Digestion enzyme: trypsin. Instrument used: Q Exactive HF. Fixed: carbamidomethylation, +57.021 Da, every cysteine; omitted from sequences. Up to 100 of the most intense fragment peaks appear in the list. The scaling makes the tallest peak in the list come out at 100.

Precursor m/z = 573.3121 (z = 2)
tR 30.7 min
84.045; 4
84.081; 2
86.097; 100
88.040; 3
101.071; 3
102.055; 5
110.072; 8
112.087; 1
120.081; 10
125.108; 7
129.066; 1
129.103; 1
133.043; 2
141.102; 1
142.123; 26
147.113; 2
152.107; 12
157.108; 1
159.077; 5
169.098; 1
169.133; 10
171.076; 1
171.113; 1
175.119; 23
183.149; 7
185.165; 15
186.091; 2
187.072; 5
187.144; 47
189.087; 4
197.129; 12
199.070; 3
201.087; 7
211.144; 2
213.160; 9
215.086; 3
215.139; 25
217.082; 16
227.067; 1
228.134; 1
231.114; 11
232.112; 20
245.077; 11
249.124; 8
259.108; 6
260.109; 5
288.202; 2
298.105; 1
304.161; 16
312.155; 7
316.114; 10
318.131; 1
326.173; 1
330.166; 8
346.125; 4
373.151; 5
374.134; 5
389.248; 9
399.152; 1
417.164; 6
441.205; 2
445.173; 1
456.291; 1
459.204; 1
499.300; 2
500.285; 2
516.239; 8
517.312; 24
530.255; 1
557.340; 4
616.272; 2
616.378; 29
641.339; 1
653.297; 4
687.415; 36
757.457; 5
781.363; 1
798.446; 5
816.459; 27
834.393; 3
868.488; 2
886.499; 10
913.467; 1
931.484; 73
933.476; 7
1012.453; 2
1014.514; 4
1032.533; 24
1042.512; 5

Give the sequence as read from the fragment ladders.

Charge 2+ and m/z 573.3121 put the neutral mass of the precursor at 1144.610 Da.

y-ion series, C-terminus onward, starting at 19.018 (water plus a proton):
y1 175.119: +156.101 = R
y2 288.202: +113.083 = L/I
y3 389.248: +101.046 = T
y4 517.312: +128.064 = Q
y5 616.378: +99.066 = V
y6 687.415: +71.037 = A
y7 816.459: +129.044 = E
y8 931.484: +115.025 = D
y9 1032.533: +101.049 = T
From the last y ion to the whole peptide (MH+): 113.08 = L/I

From a start of one proton (1.007), the b ions read from the N-terminal end:
b2 215.139: +214.132 = a gap that could be L/I + T
b3 330.166: +115.027 = D
b4 459.204: +129.038 = E

The matching peptide is LTDEAVQTLR; 1144.609 Da is its calculated mass. Telling L from I takes more than these masses.

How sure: high
Assigned peaks: {"E-H2O immonium": 84.045, "L/I immonium": 86.097, "D immonium": 88.040, "Q immonium": 101.071, "E immonium": 102.055, "R-NH3 immonium": 112.087, "y1-H2O+": 157.108, "internal-AV": 171.113, "y1+": 175.119, "a2+": 187.144, "internal-TD-CO": 189.087, "b2-H2O+": 197.129, "internal-TD-H2O": 199.070, "internal-EA": 201.087, "b2+": 215.139, "internal-TD": 217.082, "internal-DE-H2O": 227.067, "internal-VQ": 228.134, "internal-DE": 245.077, "y2+": 288.202, "internal-DEA-H2O": 298.105, "b3-H2O+": 312.155, "internal-DEA": 316.114, "b3+": 330.166, "internal-TDE": 346.125, "y3+": 389.248, "internal-TDEA": 417.164, "b4+": 459.204, "y4-H2O+": 499.300, "y4-NH3+": 500.285, "y4+": 517.312, "y5+": 616.378, "y6+": 687.415, "y7-H2O+": 798.446, "y7+": 816.459, "y8-H2O+": 913.467, "y8+": 931.484, "y9-H2O+": 1014.514, "y9+": 1032.533}